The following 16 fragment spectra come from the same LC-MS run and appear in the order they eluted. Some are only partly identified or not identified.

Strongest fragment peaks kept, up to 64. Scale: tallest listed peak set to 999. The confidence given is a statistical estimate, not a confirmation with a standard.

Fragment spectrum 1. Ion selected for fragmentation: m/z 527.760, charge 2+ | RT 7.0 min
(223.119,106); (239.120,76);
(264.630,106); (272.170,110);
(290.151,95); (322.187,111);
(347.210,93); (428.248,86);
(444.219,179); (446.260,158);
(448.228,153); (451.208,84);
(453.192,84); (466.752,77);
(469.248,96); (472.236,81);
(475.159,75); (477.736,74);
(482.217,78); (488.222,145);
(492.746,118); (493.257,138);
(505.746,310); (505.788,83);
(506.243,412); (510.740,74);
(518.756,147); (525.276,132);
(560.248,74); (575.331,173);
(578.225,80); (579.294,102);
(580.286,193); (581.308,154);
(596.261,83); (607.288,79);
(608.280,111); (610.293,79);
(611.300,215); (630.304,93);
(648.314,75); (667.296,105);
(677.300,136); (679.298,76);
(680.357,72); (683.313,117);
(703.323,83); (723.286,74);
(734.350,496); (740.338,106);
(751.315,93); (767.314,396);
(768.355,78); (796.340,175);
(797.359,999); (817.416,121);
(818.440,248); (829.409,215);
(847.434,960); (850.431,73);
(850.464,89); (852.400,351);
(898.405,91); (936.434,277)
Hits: {"TRGEYC(+57.02)IR": 0.85}
Matched intensity: 24%
Peak assignments:
y(3) 448.228
y(4) 611.300
y(5) 740.338
y(6) 797.359
b(4) 444.219
b(5) 607.288
b(6) 767.314
y(7)-NH3 936.434
precursor-H2O(2+) 518.756

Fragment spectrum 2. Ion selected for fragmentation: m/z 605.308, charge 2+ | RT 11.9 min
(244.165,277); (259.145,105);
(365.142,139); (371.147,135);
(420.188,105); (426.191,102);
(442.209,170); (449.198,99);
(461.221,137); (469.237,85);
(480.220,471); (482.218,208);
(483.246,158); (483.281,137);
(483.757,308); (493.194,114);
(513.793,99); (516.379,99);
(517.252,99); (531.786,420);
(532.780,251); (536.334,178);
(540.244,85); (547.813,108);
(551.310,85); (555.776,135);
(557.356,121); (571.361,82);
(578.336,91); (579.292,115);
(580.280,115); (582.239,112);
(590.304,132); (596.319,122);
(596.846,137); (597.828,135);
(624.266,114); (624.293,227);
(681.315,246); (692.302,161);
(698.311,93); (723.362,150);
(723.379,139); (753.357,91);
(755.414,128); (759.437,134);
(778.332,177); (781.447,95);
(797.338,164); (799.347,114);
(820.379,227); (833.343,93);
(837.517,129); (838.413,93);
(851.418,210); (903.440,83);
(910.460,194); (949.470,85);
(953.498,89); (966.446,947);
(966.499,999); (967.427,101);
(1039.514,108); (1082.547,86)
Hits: {"VAGC(+57.02)VHGGLDPK": 0.85}
Matched intensity: 20%
Peak assignments:
y(2) 244.165
y(7) 723.379
y(11)(2+) 555.776
b(6) 624.293
b(7) 681.315
b(9) 851.418
b(10) 966.446

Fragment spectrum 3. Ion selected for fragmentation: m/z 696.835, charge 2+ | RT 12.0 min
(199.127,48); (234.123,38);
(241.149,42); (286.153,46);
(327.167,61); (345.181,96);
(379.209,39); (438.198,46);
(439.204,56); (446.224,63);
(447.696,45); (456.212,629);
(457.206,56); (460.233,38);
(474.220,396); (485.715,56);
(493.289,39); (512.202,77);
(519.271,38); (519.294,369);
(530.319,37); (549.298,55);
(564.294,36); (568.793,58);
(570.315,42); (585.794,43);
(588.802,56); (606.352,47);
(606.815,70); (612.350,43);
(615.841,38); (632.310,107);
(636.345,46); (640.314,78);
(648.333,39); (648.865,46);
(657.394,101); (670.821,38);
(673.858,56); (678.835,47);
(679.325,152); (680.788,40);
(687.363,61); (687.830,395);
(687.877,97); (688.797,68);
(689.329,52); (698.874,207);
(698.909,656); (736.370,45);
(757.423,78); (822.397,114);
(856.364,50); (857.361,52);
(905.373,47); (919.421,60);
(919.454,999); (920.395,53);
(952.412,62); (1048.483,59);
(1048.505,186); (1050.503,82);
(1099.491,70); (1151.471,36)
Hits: {"ESKEPSSEPQFK": 0.98}
Matched intensity: 53%
Peak assignments:
y(4) 519.294
y(5) 648.333
y(7) 822.397
y(8) 919.454
y(8)(2+) 460.233
y(9) 1048.505
y(10)(2+) 588.802
y(11)(2+) 632.310
b(3) 345.181
b(4) 474.220
b(10) 1099.491
b(3)-H2O 327.167
b(4)-H2O 456.212
b(8)-H2O 856.364
b(8)-NH3 857.361
a(4) 446.224
precursor-H2O(2+) 687.830

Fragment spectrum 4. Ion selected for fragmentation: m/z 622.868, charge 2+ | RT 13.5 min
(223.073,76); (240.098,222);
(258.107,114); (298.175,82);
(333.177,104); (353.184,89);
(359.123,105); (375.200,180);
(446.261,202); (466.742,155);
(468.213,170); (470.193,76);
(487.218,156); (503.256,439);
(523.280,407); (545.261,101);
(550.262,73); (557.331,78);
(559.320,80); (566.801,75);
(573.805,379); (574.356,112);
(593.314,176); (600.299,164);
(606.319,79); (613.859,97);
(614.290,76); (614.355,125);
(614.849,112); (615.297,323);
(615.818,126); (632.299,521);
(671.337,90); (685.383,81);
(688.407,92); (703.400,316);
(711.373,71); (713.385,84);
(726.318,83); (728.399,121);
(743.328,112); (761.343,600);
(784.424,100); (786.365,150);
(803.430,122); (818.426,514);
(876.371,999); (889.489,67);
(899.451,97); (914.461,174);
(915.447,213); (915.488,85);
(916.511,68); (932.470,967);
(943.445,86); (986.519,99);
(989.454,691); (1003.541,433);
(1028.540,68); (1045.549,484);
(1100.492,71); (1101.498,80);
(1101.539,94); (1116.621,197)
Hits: {"KLSIDNGKLEK": 0.90}
Matched intensity: 13%
Peak assignments:
y(5) 574.356
y(6) 688.407
y(7) 803.430
y(8) 916.511
y(9) 1003.541
y(10) 1116.621
b(5) 557.331
b(7) 728.399
y(9)-NH3 986.519
b(7)-NH3 711.373
precursor-H2O(2+) 613.859
precursor-NH3(2+) 614.355
Apparently also in the isolation window: EQLDEEQEAR [z=2] - b(2) 258.107, y(3) 375.200, y(4) 503.256, y(5) 632.299, y(6) 761.343, y(7) 876.371, y(8) 989.454

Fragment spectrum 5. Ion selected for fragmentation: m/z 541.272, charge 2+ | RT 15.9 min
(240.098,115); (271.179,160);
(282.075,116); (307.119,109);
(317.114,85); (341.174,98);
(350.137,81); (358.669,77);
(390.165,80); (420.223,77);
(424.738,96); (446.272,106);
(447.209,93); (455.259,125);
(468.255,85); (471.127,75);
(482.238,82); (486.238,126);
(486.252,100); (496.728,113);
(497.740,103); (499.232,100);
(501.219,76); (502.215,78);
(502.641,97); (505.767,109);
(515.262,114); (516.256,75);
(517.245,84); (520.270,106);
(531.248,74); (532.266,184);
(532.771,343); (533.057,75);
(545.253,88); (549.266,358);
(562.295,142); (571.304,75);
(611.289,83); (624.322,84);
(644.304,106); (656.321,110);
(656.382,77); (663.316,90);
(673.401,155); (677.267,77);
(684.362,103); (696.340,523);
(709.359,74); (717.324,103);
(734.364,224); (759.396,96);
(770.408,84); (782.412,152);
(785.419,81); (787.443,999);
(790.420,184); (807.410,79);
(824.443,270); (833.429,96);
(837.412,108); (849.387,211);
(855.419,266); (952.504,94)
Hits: {"EQKFELC(+57.02)K": 0.90}
Matched intensity: 22%
Peak assignments:
y(3) 420.223
y(4) 549.266
y(5) 696.340
y(6) 824.443
y(7) 952.504
y(6)-NH3 807.410
b(2)-H2O 240.098
b(4)-H2O 515.262
b(5)-H2O 644.304
precursor-H2O(2+) 532.266

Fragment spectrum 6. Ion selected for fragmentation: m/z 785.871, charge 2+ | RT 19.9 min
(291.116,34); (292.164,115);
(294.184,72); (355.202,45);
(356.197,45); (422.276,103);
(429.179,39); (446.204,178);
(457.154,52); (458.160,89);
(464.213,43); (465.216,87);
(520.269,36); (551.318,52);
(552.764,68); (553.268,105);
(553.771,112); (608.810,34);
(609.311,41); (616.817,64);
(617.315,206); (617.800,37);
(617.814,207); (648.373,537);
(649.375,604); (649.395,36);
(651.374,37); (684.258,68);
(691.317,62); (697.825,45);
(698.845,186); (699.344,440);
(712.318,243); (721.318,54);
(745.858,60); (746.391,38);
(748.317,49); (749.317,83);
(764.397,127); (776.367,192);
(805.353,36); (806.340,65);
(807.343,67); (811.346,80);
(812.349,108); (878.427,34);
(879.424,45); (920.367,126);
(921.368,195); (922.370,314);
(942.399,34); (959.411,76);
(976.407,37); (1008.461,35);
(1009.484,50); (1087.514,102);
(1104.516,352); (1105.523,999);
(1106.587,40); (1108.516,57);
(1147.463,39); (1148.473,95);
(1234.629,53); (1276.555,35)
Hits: no reliable match
Part of the spectrum fits: GDYKPEDDPEKFK [z=2] - y(3) 422.276, b(4) 464.213, y(4) 551.318, y(5) 648.373, y(7) 878.427, b(8) 920.367, y(9) 1104.516

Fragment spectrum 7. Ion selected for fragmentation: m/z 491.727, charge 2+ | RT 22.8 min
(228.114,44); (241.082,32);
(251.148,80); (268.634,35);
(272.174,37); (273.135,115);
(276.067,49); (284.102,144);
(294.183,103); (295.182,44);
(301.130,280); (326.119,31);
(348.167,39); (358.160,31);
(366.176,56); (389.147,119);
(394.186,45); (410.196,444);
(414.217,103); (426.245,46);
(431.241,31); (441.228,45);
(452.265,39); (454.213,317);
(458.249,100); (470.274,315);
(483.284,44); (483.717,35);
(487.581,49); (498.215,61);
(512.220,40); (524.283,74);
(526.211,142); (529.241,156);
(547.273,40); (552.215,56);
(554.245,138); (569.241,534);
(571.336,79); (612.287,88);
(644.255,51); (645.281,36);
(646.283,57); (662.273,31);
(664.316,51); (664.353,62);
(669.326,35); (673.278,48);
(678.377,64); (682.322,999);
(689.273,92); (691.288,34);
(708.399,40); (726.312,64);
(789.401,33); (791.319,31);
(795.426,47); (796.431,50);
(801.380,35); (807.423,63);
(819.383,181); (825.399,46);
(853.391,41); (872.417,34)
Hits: {"YHIDC(+57.02)FK": 0.75}
Peak assignments:
y(2) 294.183
y(3) 454.213
y(4) 569.241
y(5) 682.322
y(6) 819.383
y(6)(2+) 410.196
b(2) 301.130
b(3) 414.217
b(4) 529.241
b(5) 689.273
y(4)-NH3 552.215
y(5)-H2O 664.316
y(6)-H2O 801.380
a(2) 273.135
internal DC(+57.02) 276.067
internal HID 366.176
internal HIDC(+57.02) 526.211

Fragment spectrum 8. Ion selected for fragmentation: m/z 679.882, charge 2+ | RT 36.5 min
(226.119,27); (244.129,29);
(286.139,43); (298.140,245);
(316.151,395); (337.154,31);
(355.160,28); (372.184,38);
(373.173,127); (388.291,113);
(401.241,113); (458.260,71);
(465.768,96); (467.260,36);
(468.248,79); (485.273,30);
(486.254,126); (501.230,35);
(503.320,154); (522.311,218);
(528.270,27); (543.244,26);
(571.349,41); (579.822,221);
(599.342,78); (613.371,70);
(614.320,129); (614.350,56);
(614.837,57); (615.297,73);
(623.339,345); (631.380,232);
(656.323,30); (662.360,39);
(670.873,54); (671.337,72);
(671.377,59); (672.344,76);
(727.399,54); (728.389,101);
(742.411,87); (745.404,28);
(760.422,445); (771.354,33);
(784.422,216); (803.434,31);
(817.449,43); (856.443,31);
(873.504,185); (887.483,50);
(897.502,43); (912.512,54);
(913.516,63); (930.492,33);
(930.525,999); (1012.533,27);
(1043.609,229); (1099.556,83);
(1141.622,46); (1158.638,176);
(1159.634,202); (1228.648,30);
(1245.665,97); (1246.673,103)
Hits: {"TVDLLGGSIENIK": 0.45, "TVDLIGGSIENIK": 0.45}
Peak assignments under the best match:
y(7) 760.422
y(8) 817.449
y(9) 930.525
y(9)(2+) 465.768
y(10) 1043.609
y(10)(2+) 522.311
y(11) 1158.638
y(11)(2+) 579.822
b(3) 316.151
b(6) 599.342
b(11) 1099.556
y(4)-H2O 485.273
y(4)-NH3 486.254
y(7)-H2O 742.411
y(9)-H2O 912.512
y(11)-NH3 1141.622
b(3)-H2O 298.140
a(6) 571.349
precursor-H2O(2+) 670.873
precursor-NH3(2+) 671.377
y(9)-H2O M+1 913.516
y(11) M+1 1159.634

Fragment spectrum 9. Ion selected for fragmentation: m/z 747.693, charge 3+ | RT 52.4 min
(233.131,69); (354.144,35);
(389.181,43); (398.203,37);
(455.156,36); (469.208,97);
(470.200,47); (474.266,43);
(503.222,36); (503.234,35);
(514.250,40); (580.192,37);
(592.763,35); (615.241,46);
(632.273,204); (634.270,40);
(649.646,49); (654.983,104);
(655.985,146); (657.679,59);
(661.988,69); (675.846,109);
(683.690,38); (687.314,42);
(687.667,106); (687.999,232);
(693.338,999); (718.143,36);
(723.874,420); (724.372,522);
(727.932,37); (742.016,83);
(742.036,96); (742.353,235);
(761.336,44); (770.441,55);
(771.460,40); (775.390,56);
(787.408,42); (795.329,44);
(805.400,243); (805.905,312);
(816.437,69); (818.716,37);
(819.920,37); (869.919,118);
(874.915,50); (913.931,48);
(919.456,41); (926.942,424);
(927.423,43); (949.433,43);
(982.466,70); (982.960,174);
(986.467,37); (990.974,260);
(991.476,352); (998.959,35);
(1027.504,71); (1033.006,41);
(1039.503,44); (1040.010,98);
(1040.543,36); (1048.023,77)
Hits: none found

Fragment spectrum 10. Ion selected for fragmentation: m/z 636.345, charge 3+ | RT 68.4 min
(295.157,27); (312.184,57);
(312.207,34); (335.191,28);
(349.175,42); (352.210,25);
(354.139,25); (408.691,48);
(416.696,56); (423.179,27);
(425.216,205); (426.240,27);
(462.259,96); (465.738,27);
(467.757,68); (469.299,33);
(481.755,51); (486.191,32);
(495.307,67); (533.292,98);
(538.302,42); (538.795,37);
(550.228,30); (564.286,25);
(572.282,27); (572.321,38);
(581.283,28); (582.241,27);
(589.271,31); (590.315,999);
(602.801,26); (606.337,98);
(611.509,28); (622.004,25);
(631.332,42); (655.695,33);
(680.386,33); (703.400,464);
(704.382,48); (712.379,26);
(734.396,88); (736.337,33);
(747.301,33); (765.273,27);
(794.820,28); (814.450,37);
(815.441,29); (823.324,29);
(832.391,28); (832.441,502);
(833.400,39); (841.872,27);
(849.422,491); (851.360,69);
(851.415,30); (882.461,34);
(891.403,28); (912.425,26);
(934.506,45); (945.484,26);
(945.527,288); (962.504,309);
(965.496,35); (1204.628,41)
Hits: unidentified

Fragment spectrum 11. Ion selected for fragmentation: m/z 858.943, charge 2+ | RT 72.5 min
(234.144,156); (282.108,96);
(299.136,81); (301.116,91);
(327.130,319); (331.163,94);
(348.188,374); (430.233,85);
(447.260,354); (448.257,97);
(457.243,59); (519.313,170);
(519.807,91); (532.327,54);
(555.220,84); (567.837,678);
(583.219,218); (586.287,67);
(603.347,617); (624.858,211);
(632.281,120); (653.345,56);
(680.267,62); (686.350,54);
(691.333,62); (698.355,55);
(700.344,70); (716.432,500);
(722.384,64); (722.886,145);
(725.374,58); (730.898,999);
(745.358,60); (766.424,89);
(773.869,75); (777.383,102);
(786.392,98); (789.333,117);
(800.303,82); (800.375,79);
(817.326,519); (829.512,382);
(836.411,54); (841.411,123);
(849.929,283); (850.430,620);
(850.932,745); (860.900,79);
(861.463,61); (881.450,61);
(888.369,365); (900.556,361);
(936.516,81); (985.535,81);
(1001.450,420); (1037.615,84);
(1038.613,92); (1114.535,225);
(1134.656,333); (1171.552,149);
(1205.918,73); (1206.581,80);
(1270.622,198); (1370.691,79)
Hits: not identified

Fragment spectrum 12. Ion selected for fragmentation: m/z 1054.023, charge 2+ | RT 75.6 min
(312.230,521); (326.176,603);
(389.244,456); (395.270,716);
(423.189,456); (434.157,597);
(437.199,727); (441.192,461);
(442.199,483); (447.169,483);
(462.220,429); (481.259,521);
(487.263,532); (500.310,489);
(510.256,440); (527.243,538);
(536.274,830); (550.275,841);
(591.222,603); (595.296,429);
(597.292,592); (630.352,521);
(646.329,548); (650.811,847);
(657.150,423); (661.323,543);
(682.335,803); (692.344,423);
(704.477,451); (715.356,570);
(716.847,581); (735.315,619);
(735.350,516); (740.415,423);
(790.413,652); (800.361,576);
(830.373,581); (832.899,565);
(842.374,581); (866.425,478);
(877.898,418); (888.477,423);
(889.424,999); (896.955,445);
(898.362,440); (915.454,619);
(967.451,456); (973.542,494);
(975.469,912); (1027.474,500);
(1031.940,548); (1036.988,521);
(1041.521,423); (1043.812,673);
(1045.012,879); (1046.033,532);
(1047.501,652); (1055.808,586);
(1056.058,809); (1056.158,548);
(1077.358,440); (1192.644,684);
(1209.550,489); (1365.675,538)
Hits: unidentified

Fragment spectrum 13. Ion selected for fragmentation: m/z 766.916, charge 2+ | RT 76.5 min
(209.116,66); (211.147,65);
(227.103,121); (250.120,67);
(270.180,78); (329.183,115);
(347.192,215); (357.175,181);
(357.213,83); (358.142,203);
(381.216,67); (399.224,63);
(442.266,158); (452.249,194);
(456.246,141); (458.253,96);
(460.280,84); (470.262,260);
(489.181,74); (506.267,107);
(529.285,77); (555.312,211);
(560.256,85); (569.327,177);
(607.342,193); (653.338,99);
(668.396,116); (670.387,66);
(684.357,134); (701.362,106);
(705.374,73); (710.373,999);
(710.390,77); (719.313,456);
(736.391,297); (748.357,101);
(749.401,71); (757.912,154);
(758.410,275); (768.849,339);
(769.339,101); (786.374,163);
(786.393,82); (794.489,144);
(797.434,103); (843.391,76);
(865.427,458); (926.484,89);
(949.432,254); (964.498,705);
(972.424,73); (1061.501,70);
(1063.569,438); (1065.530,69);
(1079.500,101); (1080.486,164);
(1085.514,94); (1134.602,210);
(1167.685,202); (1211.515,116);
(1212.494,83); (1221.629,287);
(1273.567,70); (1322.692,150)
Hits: no peptide assigned

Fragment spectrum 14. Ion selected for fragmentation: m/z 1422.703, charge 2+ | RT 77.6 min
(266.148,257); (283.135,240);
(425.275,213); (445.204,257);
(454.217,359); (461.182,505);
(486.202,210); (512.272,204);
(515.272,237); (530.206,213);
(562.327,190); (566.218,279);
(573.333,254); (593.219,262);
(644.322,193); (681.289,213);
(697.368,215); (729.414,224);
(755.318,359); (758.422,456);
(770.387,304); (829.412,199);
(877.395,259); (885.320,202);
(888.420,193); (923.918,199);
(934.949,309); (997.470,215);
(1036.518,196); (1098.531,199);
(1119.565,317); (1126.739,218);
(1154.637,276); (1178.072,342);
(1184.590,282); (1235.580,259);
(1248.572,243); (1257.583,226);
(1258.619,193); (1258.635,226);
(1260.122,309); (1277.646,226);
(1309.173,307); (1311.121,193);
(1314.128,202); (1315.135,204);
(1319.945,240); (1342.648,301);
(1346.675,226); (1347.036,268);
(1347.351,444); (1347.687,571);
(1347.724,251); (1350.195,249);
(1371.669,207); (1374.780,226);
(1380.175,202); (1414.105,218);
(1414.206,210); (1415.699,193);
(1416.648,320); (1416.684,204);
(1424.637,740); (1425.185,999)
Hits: not identified

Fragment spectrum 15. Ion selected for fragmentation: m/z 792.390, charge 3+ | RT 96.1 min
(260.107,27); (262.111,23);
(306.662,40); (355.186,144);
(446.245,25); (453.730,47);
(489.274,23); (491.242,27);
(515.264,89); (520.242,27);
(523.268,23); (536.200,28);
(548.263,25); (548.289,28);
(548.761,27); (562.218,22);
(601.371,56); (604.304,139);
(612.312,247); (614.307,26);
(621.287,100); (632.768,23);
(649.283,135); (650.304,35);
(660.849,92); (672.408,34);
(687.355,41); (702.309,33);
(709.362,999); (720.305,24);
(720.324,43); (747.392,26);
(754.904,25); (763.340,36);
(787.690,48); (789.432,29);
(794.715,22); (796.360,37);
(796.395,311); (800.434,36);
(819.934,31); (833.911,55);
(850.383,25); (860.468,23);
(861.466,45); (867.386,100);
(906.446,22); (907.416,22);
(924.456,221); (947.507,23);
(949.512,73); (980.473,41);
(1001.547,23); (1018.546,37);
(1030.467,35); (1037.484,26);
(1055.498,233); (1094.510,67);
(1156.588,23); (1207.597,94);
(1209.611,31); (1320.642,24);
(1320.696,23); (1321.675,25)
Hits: none found

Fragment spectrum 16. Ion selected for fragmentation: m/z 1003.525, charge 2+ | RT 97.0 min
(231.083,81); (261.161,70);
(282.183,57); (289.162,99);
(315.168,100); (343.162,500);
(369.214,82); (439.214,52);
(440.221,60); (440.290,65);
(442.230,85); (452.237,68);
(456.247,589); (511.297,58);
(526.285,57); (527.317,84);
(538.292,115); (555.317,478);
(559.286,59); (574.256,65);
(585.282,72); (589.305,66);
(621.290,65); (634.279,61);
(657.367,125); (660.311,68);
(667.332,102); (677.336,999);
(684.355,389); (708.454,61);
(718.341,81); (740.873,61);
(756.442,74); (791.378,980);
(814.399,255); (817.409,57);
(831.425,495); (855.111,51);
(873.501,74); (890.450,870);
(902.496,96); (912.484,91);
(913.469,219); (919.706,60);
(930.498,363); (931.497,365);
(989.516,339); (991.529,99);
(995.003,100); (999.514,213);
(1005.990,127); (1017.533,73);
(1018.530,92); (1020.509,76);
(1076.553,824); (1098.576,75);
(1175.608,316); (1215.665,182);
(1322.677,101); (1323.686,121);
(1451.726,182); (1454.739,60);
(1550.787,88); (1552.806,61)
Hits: {"DNLLVEFVSVVNPKYNR": 0.70}
Peak assignments:
y(2) 289.162
b(3) 343.162
b(4) 456.247
b(5) 555.317
b(6) 684.355
b(7) 831.425
b(8) 930.498
b(9) 1017.533
b(11) 1215.665
b(5)-NH3 538.292
b(6)-NH3 667.332
b(7)-NH3 814.399
b(8)-H2O 912.484
b(8)-NH3 913.469
b(9)-H2O 999.514
b(10)-H2O 1098.576
a(3) 315.168
a(5) 527.317
a(8) 902.496
internal NLLV 440.290
b(8) M+1 931.497
b(9) M+1 1018.530

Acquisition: This one is from Adineta vaga. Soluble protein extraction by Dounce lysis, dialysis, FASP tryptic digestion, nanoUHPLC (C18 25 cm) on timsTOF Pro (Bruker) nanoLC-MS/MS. Sample details: material: whole animal soluble protein extract. Proteolysis: trypsin. Instrument: timsTOF Pro.